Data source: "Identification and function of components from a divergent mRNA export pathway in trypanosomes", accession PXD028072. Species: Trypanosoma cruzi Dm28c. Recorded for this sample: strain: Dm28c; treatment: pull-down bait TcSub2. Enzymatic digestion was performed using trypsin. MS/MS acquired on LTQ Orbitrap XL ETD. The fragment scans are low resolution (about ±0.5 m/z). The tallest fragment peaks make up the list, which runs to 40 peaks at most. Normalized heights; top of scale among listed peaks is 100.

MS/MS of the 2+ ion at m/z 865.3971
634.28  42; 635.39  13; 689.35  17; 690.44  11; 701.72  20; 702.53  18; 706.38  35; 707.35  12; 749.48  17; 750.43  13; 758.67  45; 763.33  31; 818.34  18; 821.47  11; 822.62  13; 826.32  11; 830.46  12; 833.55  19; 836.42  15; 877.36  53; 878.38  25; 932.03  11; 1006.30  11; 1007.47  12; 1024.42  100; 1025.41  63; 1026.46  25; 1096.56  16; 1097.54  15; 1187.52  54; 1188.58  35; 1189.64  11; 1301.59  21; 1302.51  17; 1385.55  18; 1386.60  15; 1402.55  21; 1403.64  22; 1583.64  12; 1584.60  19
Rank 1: DVITNYFNEC(+57.02)QAQK, probability 99%
Calculated mass: 1728.7777 Da; Explained intensity: 77%; Source protein: RNA-binding protein (TCDM_00519, V5BWY8); Position in protein: 123-136; Taxon: Trypanosoma cruzi; Precursor neutral mass: 1728.780 Da
Fragment ions:
ion	m/z
y(8)	1024.42
y(8) isotope	1025.41
y(9)	1187.52
y(7)	877.36
y(12) 2+	758.67
y(5)	634.28
b(6)	706.38
y(9) isotope	1188.58
y(6)	763.33
y(7) isotope	878.38
y(11) isotope	1403.64
y(11)	1402.55
y(10)	1301.59
y(11) 2+	701.72
y(11)-NH3	1385.55
b(6)-NH3	689.35
y(10) isotope	1302.51
y(12)-H2O 2+	749.48
b(9)	1096.56
b(7)-NH3	836.42
y(11)-NH3 isotope	1386.60
y(5) isotope	635.39
b(6) isotope	707.35
y(8)-NH3	1007.47
b(13)	1583.64